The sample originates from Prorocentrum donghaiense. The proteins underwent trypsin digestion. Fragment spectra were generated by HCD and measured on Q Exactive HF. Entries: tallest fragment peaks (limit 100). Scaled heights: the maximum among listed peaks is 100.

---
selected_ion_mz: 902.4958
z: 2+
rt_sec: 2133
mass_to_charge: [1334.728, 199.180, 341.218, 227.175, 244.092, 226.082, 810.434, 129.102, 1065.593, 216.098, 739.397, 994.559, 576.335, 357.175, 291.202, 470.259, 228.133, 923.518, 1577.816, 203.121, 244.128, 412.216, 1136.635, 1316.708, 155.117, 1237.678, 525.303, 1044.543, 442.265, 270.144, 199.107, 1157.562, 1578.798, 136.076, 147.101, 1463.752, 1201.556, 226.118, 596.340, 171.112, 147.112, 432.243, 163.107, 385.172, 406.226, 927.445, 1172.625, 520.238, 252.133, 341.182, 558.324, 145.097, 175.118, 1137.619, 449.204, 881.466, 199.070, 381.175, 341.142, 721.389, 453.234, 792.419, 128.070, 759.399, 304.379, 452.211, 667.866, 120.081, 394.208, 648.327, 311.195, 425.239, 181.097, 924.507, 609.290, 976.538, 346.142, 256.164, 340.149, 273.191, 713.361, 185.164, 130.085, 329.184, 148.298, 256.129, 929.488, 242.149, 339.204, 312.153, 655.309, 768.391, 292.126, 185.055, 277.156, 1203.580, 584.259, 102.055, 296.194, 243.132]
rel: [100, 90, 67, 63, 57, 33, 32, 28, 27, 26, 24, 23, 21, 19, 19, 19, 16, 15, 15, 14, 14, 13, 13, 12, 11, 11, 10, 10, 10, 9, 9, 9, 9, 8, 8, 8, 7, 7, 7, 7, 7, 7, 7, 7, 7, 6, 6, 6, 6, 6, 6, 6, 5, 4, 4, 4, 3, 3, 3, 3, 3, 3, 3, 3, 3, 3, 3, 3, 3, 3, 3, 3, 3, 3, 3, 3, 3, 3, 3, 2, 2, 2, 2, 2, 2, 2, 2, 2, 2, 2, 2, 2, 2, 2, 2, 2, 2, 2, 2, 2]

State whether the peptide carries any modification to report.
No, none.

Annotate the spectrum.
y1 at 147.112, y8 at 923.518, y11 at 1136.635, y12 at 1237.678, y13 at 1334.728, y13^2 at 667.866, y14 at 1463.752, y15 at 1577.816, b2 at 227.175, b3 at 341.218, b4 at 470.259, b7 at 739.397, b8 at 810.434, b9 at 881.466, b10 at 994.559, b11 at 1065.593, y1-H2O at 129.102, y1-NH3 at 130.085, y13-H2O at 1316.708, b4-NH3 at 453.234, b7-H2O at 721.389, b8-H2O at 792.419, b10-H2O at 976.538, a2 at 199.180, a4 at 442.265, internal PT-CO at 171.112, internal PT-H2O at 181.097, internal PT at 199.107, internal NE-CO at 216.098, internal NE-H2O at 226.082, internal TAA-H2O at 226.118, internal IN at 228.133, internal NE at 244.092, internal TAA at 244.128, internal PTA-H2O at 252.133, internal AAL at 256.164, internal PTA at 270.144, internal PTAA at 341.182, internal INE at 357.175, internal PTAAAL at 525.303, immonium E at 102.055, immonium F at 120.081

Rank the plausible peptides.
IINEPTAAALAFGMEKK
Confidence: 0.90

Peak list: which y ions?
y1, y8, y11, y12, y13, y14 and y15.

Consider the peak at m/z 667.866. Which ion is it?
The ion y13^2 gives the peak at m/z 667.866; it corresponds to the last 13 residues (PTAAALAFGMEKK), charge 2+.